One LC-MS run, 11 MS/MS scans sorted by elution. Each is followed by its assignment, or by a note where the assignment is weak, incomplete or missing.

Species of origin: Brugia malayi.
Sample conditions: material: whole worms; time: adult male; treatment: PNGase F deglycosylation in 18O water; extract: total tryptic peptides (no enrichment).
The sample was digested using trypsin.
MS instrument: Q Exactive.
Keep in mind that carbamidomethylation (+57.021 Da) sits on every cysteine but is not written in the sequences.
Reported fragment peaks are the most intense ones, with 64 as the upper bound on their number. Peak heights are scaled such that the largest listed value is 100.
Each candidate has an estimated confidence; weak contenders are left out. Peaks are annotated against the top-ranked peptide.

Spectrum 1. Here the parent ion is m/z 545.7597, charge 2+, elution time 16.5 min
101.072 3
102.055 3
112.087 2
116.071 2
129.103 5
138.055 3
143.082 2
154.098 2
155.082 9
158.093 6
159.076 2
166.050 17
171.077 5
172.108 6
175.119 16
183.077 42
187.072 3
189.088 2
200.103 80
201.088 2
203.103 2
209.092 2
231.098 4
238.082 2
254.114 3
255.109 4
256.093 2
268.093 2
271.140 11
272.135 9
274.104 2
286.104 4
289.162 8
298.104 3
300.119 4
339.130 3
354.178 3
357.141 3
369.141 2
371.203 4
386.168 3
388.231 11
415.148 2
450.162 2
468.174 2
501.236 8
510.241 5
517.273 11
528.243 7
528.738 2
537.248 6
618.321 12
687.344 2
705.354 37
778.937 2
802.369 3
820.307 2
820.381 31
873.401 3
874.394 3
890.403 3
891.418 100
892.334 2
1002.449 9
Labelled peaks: y1 = 175.12, y2 = 289.16, y3 = 388.23, y4 = 517.27, y5 = 618.32, y6 = 705.35, y7 = 820.38, y8 = 891.42, y9^2 = 510.24, b2 = 200.10, b3 = 271.14, b4 = 386.17, y1-NH3 = 158.09, y2-NH3 = 272.14, y3-NH3 = 371.20, y6-H2O = 687.34, y8-H2O = 873.40, y8-NH3 = 874.39, y9-NH3 = 1002.45, y9-H2O^2 = 501.24, b2-NH3 = 183.08, b3-NH3 = 254.11, b4-NH3 = 369.14, a2 = 172.11, precursor-NH3^2 = 537.25, AD-CO internal = 159.08, ST-H2O internal = 171.08, AD internal = 187.07, ST internal = 189.09, TE-CO internal = 203.10, TE internal = 231.10, ADS-H2O internal = 256.09, ADS internal = 274.10, immonium Q = 101.07, immonium E = 102.06, immonium R-NH3 = 112.09
Potential peptides:
#1 AQADSTEVNR | confident, 99%
Error: -0.2 ppm
Intensity explained: 83%
Species: Brugia malayi

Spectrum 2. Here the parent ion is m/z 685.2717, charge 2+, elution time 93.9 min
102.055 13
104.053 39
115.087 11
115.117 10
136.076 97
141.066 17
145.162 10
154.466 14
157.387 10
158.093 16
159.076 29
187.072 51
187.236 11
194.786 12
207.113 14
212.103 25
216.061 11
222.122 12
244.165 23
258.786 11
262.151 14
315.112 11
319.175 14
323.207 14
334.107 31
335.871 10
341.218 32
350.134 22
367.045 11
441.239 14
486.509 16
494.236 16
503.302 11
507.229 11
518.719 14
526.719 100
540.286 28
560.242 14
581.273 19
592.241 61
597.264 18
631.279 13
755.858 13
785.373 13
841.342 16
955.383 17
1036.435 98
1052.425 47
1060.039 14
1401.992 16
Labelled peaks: y2 = 262.15, y5 = 597.26, y7 = 841.34, y8 = 955.38, y9 = 1052.43, y9^2 = 526.72, y10^2 = 592.24, b2 = 187.07, y1-NH3 = 158.09, y10-CH4SO^2 = 560.24, a2 = 159.08, immonium E = 102.06, immonium M = 104.05
Potential peptides:
#1 GEMPNDESTM[Oxidation]SR | likely, 75%
#2 GEM[Oxidation]PNDESTMSR | unlikely, 20%
Too few site-determining ions to place the modification firmly.
Species: Brugia malayi

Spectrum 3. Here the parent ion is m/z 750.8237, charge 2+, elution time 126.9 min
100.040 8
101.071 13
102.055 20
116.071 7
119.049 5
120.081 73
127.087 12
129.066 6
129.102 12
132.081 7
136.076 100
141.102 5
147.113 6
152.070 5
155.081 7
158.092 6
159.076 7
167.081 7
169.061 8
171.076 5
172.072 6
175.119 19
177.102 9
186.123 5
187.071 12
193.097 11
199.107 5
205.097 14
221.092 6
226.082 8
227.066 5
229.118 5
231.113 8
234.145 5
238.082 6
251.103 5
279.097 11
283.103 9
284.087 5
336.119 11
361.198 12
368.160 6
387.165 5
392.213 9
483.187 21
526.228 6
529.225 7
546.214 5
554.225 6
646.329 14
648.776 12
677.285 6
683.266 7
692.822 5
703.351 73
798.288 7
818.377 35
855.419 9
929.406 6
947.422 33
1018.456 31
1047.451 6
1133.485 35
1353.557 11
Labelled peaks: y1 = 175.12, y2 = 361.20, y5 = 646.33, y6 = 703.35, y7 = 818.38, y8 = 947.42, y9 = 1018.46, y10 = 1133.49, y11^2 = 648.78, y12 = 1353.56, y12^2 = 677.29, b2 = 205.10, b3 = 368.16, b4 = 483.19, b5 = 554.23, b6 = 683.27, b7 = 798.29, y1-NH3 = 158.09, y8-H2O = 929.41, a2 = 177.10, a5 = 526.23, GP-CO internal = 127.09, GP internal = 155.08, DA-CO internal = 159.08, DA internal = 187.07, GY-CO internal = 193.10, GY internal = 221.09, YD-CO internal = 251.10, YD internal = 279.10, GYD internal = 336.12, immonium E = 102.06, immonium F = 120.08, immonium Y = 136.08
Potential peptides:
#1 FGYDAEDGPSTWR | confident, 99%
Error: +0.7 ppm
Intensity explained: 76%
Species: Brugia malayi

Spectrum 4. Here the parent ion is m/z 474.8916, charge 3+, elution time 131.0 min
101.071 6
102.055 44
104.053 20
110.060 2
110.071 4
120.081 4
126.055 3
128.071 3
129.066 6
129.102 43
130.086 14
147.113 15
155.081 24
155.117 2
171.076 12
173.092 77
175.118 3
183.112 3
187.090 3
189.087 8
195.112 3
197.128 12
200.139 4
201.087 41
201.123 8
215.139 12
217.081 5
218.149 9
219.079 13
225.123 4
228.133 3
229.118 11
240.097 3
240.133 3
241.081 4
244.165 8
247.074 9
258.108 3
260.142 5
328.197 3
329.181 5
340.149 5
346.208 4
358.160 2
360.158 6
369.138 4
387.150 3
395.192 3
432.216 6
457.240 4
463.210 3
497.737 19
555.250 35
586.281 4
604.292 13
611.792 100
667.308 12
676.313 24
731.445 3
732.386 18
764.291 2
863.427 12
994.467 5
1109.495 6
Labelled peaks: y1 = 147.11, y2 = 218.15, y3 = 346.21, y5 = 604.29, y6 = 732.39, y7 = 863.43, y7^2 = 432.22, y8 = 994.47, y8^2 = 497.74, y9 = 1109.50, y9^2 = 555.25, y10^2 = 611.79, y11^2 = 676.31, b2 = 201.09, y1-H2O = 129.10, y1-NH3 = 130.09, y2-H2O = 200.14, y2-NH3 = 201.12, y3-H2O = 328.20, y3-NH3 = 329.18, y4-H2O = 457.24, y5-H2O = 586.28, y11-H2O^2 = 667.31, a2 = 173.09, DM-CO internal = 219.08, ID internal = 229.12, EQ-H2O internal = 240.10, DM internal = 247.07, EQ internal = 258.11, MK internal = 260.14, EID-H2O internal = 340.15, EID internal = 358.16, IDM internal = 360.16, EEQ-H2O internal = 369.14, EEQ internal = 387.15, immonium Q = 101.07, immonium E = 102.06, immonium M = 104.05
Potential peptides:
#1 AEIDMMKEEQAK | confident, 99%
Error: -0.1 ppm
Intensity explained: 81%

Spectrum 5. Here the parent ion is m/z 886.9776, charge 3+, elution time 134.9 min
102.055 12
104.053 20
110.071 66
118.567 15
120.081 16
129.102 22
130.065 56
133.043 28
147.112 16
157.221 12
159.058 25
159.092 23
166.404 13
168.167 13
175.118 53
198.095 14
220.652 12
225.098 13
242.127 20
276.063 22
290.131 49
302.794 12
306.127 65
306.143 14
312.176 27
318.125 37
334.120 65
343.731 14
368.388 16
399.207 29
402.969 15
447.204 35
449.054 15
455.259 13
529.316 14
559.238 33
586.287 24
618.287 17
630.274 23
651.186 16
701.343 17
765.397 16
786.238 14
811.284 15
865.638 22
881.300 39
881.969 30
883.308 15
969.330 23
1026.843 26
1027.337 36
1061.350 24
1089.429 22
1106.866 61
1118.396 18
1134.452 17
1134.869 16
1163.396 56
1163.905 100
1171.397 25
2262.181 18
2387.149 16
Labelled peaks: y1 = 175.12, y2 = 312.18, y3 = 399.21, y4 = 559.24, y5 = 630.27, y9 = 1089.43, y15^2 = 883.31, y17^2 = 969.33, y18^2 = 1026.84, y19^2 = 1106.87, y20^2 = 1163.40, b2 = 334.12, b3 = 447.20, a2 = 306.13, precursor-CH4SO^3 = 865.64, precursor-NH3^3 = 881.30, SH internal = 225.10, CD internal = 276.06, immonium E = 102.06, immonium M = 104.05, immonium H = 110.07, immonium C(cam) = 133.04, immonium W = 159.09, y18^2 iso1 = 1027.34, y20^2 iso1 = 1163.91
Potential peptides:
#1 M[Oxidation]WLCDGDDDCGDNSDEQACSHR | confident, 98%
Error: -0.1 ppm
Intensity explained: 56%

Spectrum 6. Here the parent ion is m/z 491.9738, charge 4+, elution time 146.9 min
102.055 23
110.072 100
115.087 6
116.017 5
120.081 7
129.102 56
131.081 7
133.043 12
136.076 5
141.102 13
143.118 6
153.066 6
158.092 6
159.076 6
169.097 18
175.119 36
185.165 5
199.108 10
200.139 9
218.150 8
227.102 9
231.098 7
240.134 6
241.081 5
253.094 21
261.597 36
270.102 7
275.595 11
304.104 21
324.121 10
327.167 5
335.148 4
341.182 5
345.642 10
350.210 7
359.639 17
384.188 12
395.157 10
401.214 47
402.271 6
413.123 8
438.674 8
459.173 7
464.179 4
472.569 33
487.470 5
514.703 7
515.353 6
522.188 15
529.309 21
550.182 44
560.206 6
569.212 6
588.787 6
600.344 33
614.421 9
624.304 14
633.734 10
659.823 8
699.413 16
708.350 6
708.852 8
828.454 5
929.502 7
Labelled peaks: y1 = 175.12, y3 = 401.21, y4 = 529.31, y5 = 600.34, y6 = 699.41, y6^2 = 350.21, y7 = 828.45, y8 = 929.50, y10^2 = 588.79, y11^2 = 624.30, y12^2 = 659.82, y13^2 = 708.35, y13^3 = 472.57, b2 = 253.09, b3 = 413.12, b4 = 550.18, b4^2 = 275.60, b5^2 = 324.12, b6^2 = 359.64, b7^2 = 395.16, b8^2 = 438.67, b10^2 = 569.21, b11^2 = 633.73, y1-NH3 = 158.09, y3-NH3 = 384.19, b10-H2O^2 = 560.21, a4 = 522.19, precursor-H2O^4 = 487.47, AS-CO internal = 131.08, PA-CO internal = 141.10, AS internal = 159.08, PA internal = 169.10, PE-CO internal = 199.11, AK internal = 200.14, PE internal = 227.10, TE internal = 231.10, PAA internal = 240.13, PAAS internal = 327.17, immonium E = 102.06, immonium H = 110.07, immonium C(cam) = 133.04, y13^2 iso1 = 708.85
Potential peptides:
#1 HDCHPAASCTEVAKPER | confident, 99%
Error: +1.6 ppm
Intensity explained: 74%
Species: Brugia malayi

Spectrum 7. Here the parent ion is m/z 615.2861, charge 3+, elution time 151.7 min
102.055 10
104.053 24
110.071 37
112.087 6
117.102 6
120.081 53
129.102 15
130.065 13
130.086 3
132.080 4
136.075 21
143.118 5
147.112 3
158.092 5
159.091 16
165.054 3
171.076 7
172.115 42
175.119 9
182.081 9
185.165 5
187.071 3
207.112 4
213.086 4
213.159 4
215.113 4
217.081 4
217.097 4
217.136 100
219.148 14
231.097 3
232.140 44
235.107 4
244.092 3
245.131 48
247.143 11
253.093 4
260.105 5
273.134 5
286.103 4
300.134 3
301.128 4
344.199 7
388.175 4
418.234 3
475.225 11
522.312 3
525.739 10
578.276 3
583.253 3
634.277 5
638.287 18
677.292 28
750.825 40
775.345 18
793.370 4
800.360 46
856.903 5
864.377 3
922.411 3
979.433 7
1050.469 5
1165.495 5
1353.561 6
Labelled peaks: y1 = 175.12, y2 = 232.14, y5 = 475.23, y6 = 638.29, y7 = 775.35, y7^2 = 388.18, y8 = 922.41, y9 = 979.43, y10 = 1050.47, y10^2 = 525.74, y11 = 1165.50, y11^2 = 583.25, y13^2 = 677.29, y14^2 = 750.83, y15^2 = 800.36, y16^2 = 856.90, b2 = 245.13, b3 = 344.20, y1-NH3 = 158.09, y2-NH3 = 215.11, a2 = 217.14, IV-CO internal = 185.17, DA internal = 187.07, FS-CO internal = 207.11, IV internal = 213.16, TD internal = 217.08, FS-H2O internal = 217.10, VF-CO internal = 219.15, FS internal = 235.11, DAG internal = 244.09, VF internal = 247.14, HY-CO internal = 273.13, HY internal = 301.13, immonium M = 104.05, immonium H = 110.07, immonium R-NH3 = 112.09, immonium F = 120.08, immonium Y = 136.08
Potential peptides:
#1 MIVFSTDAGFHYAGDGR | confident, 99%
Error: +0.3 ppm
Intensity explained: 77%
Species: Brugia malayi

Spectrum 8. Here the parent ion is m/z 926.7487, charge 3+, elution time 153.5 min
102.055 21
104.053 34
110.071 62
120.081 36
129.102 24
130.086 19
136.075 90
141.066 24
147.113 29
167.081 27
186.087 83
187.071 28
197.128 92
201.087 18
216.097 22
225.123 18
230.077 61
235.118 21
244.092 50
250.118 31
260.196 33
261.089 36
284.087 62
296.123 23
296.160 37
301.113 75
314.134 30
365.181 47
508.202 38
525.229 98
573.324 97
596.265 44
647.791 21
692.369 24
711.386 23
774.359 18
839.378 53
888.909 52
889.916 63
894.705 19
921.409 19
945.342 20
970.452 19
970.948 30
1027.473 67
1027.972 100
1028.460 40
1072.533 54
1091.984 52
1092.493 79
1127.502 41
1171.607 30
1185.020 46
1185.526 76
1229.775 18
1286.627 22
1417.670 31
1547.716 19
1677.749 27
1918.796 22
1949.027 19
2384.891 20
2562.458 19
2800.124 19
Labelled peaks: y1 = 147.11, y2 = 260.20, y5 = 573.32, y9 = 1072.53, y10 = 1171.61, y11 = 1286.63, y12 = 1417.67, y14 = 1677.75, y14^2 = 839.38, y15^2 = 888.91, y16^2 = 970.45, y17^2 = 1027.47, y18^2 = 1091.98, y19^2 = 1127.50, y20^2 = 1185.02, b2 = 225.12, b3 = 296.16, b5 = 525.23, b6 = 596.27, y1-H2O = 129.10, y1-NH3 = 130.09, y6-H2O = 692.37, b5-NH3 = 508.20, a2 = 197.13, AN internal = 186.09, DA internal = 187.07, AE internal = 201.09, SQ internal = 216.10, ND internal = 230.08, HP internal = 235.12, EN internal = 244.09, ME internal = 261.09, PSE-H2O internal = 296.12, AND internal = 301.11, PSE internal = 314.13, immonium E = 102.06, immonium M = 104.05, immonium H = 110.07, immonium F = 120.08, immonium Y = 136.08, y16^2 iso1 = 970.95, y17^2 iso1 = 1027.97, y18^2 iso1 = 1092.49, y20^2 iso1 = 1185.53
Potential peptides:
#1 [Gln->pyro-Glu]-QIANDAENYVMEMDVSQFHPSELK | confident, 99%
Error: -2.5 ppm
Intensity explained: 79%
Species: Brugia malayi

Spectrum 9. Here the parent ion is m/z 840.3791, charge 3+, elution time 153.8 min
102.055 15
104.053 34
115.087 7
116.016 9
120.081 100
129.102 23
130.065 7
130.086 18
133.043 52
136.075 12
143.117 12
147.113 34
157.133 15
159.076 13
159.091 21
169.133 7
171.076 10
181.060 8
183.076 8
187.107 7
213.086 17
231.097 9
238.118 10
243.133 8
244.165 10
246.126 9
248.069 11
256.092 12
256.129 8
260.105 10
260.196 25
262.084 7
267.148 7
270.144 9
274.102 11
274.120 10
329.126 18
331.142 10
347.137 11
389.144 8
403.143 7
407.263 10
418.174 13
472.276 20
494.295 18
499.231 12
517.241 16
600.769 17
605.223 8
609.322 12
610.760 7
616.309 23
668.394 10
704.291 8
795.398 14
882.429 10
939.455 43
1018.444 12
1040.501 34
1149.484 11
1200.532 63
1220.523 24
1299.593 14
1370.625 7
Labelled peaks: y1 = 147.11, y2 = 260.20, y3 = 407.26, y4 = 494.30, y5 = 609.32, y6 = 795.40, y7 = 882.43, y8 = 939.46, y9 = 1040.50, y10 = 1200.53, y10^2 = 600.77, y11 = 1299.59, y12 = 1370.63, b2 = 187.11, b3 = 347.14, b5 = 517.24, b6 = 616.31, b10 = 1018.44, b11 = 1149.48, b12 = 1220.52, y1-H2O = 129.10, y1-NH3 = 130.09, b3-H2O = 329.13, b5-H2O = 499.23, TG internal = 159.08, TE-H2O internal = 213.09, TE internal = 231.10, CL-CO internal = 246.13, SC internal = 248.07, VC internal = 260.11, CT internal = 262.08, CL internal = 274.12, CLG internal = 331.14, SWD internal = 389.14, TEDG internal = 403.14, SCLG internal = 418.17, immonium E = 102.06, immonium M = 104.05, immonium F = 120.08, immonium C(cam) = 133.04, immonium W = 159.09
Potential peptides:
#1 VSCLGVTEDGMAVCTGSWDSFLK | confident, 99%
Error: -0.9 ppm
Intensity explained: 79%
Species: Brugia malayi

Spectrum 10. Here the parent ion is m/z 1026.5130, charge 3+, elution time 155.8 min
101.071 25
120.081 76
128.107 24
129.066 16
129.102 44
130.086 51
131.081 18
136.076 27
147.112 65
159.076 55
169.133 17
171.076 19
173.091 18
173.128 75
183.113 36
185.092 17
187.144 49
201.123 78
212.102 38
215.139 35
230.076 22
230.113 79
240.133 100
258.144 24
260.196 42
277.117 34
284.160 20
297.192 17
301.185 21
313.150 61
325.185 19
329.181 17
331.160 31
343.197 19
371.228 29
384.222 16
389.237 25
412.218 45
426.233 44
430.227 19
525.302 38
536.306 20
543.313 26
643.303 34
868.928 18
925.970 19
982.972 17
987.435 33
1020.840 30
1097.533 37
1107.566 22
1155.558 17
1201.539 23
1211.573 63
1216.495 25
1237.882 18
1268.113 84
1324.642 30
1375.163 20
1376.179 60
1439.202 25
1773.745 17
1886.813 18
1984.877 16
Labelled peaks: y1 = 147.11, y2 = 260.20, y3 = 389.24, y4 = 536.31, y10 = 1107.57, y21^2 = 1211.57, y22^2 = 1268.11, y23^2 = 1324.64, y26^2 = 1439.20, b2 = 201.12, b3 = 258.14, b4 = 329.18, b5 = 430.23, b6 = 543.31, y1-H2O = 129.10, y1-NH3 = 130.09, y3-H2O = 371.23, b2-H2O = 183.11, b3-H2O = 240.13, b5-H2O = 412.22, b6-H2O = 525.30, a2 = 173.13, a4 = 301.19, precursor-NH3^3 = 1020.84, GA internal = 129.07, TG-CO internal = 131.08, TG internal = 159.08, AT internal = 173.09, TI-CO internal = 187.14, TQ-H2O internal = 212.10, TI internal = 215.14, ND internal = 230.08, TQ internal = 230.11, FE internal = 277.12, TGAT internal = 331.16, GATI internal = 343.20, immonium Q = 101.07, immonium F = 120.08
Potential peptides:
#1 VTGATIINDTQDLREEDVGTNADLFEIK | probable, 90%
Error: -0.9 ppm
Intensity explained: 70%
Species: Brugia malayi

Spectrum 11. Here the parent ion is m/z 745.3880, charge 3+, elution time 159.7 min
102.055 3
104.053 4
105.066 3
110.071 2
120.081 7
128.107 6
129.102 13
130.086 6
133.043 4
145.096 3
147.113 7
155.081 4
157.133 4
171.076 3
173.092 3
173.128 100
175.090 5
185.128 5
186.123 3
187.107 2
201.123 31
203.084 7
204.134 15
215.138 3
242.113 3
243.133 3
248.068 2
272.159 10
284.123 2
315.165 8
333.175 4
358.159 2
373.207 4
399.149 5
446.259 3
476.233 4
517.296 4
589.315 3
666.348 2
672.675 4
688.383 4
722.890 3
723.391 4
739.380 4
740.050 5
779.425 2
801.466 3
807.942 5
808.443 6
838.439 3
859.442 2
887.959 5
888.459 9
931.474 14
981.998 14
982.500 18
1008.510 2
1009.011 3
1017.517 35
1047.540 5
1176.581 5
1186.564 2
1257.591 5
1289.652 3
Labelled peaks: y1 = 147.11, y2 = 204.13, y3 = 333.18, y4 = 446.26, y5 = 517.30, y12^2 = 666.35, y13^2 = 722.89, y14^2 = 779.43, y15^2 = 807.94, y16^2 = 887.96, y17^2 = 931.47, y18^2 = 982.00, y19^2 = 1017.52, b2 = 201.12, b3 = 272.16, b4 = 373.21, y1-H2O = 129.10, y1-NH3 = 130.09, y2-H2O = 186.12, y2-NH3 = 187.11, y3-H2O = 315.17, y19-H2O^2 = 1008.51, y19-NH3^2 = 1009.01, a2 = 173.13, precursor-H2O^3 = 739.38, AT-CO internal = 145.10, PG internal = 155.08, IA-CO internal = 157.13, AT internal = 173.09, IA internal = 185.13, LE-CO internal = 215.14, LE internal = 243.13, SC internal = 248.07, PGE internal = 284.12, PGED internal = 399.15, immonium E = 102.06, immonium F = 120.08, immonium C(cam) = 133.04, y13^2 iso1 = 723.39, y15^2 iso1 = 808.44, y16^2 iso1 = 888.46, y18^2 iso1 = 982.50
Potential peptides:
#1 SIATSCGILRPGEDFIALEGK | confident, 99%
Error: +0.4 ppm
Intensity explained: 82%
Species: Brugia malayi
Probable second peptide in the scan: MALEDMIVLAEEK, charge 2, m/z 746.37; its peaks: b2 = 203.08, y4 = 476.23, y5 = 589.32, y6 = 688.38, y7 = 801.47, y9 = 1047.54, y10 = 1176.58, y11 = 1289.65